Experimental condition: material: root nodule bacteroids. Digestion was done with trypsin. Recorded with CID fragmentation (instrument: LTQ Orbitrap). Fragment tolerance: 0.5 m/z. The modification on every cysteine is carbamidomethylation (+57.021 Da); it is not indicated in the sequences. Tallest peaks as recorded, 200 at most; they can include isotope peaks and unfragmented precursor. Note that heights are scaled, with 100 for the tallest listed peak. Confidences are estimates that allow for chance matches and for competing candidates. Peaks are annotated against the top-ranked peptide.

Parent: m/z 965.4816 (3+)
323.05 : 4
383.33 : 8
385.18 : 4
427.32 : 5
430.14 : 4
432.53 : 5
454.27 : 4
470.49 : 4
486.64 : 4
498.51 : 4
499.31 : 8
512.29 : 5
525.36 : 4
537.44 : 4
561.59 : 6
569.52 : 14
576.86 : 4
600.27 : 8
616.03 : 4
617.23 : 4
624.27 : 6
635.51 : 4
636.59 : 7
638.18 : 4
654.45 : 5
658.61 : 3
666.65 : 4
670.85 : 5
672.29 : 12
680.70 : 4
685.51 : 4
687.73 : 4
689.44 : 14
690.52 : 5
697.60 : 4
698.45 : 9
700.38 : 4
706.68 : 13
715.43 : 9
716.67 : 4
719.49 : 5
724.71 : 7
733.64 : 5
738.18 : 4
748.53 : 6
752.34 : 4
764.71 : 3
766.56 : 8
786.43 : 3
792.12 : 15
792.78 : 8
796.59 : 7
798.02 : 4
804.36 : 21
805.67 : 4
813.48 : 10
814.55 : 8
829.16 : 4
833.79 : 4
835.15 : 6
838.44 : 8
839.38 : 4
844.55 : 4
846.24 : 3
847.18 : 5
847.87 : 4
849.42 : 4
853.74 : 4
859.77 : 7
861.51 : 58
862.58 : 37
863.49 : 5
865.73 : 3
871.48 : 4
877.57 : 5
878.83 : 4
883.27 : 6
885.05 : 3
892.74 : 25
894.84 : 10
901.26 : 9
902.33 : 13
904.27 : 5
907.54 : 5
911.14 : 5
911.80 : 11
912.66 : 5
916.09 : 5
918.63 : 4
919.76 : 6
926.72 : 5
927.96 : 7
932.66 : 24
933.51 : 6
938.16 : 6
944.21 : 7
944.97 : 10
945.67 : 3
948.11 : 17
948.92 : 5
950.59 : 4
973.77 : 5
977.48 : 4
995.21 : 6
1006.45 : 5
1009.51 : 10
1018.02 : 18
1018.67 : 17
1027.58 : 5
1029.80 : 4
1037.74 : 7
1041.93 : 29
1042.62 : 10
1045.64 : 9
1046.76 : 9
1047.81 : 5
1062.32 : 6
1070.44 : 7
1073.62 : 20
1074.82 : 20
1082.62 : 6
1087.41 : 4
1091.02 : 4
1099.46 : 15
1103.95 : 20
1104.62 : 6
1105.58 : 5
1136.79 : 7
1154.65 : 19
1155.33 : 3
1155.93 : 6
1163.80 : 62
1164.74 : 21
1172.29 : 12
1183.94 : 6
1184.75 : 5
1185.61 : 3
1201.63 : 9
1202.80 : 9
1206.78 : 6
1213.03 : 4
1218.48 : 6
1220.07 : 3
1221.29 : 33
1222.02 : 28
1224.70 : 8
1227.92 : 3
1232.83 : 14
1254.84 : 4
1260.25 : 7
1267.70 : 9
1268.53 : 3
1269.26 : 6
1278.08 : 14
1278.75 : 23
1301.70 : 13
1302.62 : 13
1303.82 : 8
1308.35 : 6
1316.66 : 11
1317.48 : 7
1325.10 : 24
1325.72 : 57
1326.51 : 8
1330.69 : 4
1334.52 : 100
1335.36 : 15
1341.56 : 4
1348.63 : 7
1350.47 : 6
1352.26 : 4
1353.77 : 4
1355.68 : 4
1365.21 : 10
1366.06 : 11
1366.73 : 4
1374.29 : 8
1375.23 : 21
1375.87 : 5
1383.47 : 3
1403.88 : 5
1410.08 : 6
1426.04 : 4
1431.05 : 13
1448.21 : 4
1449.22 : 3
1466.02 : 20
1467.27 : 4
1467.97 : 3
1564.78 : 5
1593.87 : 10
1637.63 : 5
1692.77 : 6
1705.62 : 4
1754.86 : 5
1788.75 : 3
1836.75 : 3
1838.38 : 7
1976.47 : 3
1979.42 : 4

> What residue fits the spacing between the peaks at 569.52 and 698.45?
The gap amounts to 128.93; the matching residue is glutamate (E) at residue mass 129.04.

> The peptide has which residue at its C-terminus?
It is lysine (K).

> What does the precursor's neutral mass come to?
Result 2893.423 Da; calc: (m/z − 1.00728) × 3.

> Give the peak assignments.
689.44 y6; 804.36 y7; 861.51 y8; 1073.62 y10; 1201.63 y11; 1466.02 y13; 1593.87 y14; 1041.93 y18²⁺; 1099.46 y19²⁺; 1163.80 y20²⁺; 1221.29 y21²⁺; 1278.08 y22²⁺; 1334.52 y23²⁺; 932.66 y24³⁺; 569.52 b5; 698.45 b6; 813.48 b7; 1301.70 b11; 715.43 b12²⁺; 911.80 b15²⁺; 1103.95 b19²⁺; 1267.70 b22²⁺; 706.68 b12-H2O²⁺; 1154.65 b10-H2O or y20-H2O²⁺; 1325.10 b23²⁺ or y23-H2O²⁺; 690.52 y6+i; 862.58 y8+i; 1302.62 b11+i

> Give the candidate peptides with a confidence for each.
VKLIDEDTEEEKTYQIVGDQEADVK, high

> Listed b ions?
b5, b6, b7, b11, b12, b15, b19 and b22.

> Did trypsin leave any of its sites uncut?
missed=2; after K2 and K12.

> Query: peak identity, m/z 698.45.
m/z 698.45 is labelled b6, which refers to the first 6 residues (VKLIDE), charge 1+.